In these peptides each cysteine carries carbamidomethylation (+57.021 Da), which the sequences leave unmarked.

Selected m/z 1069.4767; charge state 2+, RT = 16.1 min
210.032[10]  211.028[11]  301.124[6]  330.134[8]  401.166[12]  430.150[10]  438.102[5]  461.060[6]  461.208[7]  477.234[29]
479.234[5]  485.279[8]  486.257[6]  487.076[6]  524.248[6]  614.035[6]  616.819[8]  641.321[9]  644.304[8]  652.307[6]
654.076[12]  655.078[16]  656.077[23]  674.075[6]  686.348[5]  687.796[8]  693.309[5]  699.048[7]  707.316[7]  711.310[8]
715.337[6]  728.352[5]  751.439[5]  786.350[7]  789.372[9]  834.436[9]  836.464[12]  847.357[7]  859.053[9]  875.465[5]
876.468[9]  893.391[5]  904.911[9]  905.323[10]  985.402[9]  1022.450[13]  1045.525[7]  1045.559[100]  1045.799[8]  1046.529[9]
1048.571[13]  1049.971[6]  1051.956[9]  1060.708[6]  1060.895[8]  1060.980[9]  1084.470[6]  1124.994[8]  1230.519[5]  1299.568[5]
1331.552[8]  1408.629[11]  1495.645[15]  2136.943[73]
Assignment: VDN(+0.98)ALQSGNSQESVTEQDSK picked at isotope +1, weak; alternatively VDN(+0.98)ALQ(+0.98)SGNSQESVTEQDSK, very weak
The extra dalton could be deamidation or an isotope peak.
Precursor neutral mass: 2136.939 Da (M+1 peak)
Peaks accounted for (top candidate):
210.032[10][n/a]  211.028[11][n/a]  301.124[6][n/a]  330.134[8][b3]  401.166[12][b4]  430.150[10][n/a]  438.102[5][n/a]  461.060[6][n/a]  461.208[7][n/a]  477.234[29][y4]
479.234[5][n/a]  485.279[8][n/a]  486.257[6][n/a]  487.076[6][n/a]  524.248[6][n/a]  614.035[6][n/a]  616.819[8][n/a]  641.321[9][n/a]  644.304[8][n/a]  652.307[6][n/a]
654.076[12][n/a]  655.078[16][n/a]  656.077[23][n/a]  674.075[6][n/a]  686.348[5][n/a]  687.796[8][n/a]  693.309[5][n/a]  699.048[7][n/a]  707.316[7][y6]  711.310[8][n/a]
715.337[6][n/a]  728.352[5][n/a]  751.439[5][n/a]  786.350[7][b8]  789.372[9][y7-NH3]  834.436[9][n/a]  836.464[12][n/a]  847.357[7][n/a]  859.053[9][n/a]  875.465[5][n/a]
876.468[9][n/a]  893.391[5][n/a]  904.911[9][n/a]  905.323[10][n/a]  985.402[9][n/a]  1022.450[13][y9]  1045.525[7][n/a]  1045.559[100][n/a]  1045.799[8][n/a]  1046.529[9][n/a]
1048.571[13][n/a]  1049.971[6][n/a]  1051.956[9][n/a]  1060.708[6][n/a]  1060.895[8][n/a]  1060.980[9][n/a]  1084.470[6][n/a]  1124.994[8][n/a]  1230.519[5][n/a]  1299.568[5][n/a]
1331.552[8][b13]  1408.629[11][y13]  1495.645[15][y14]  2136.943[73][prec]

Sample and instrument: The protease here was trypsin. The spectra were recorded on Q Exactive.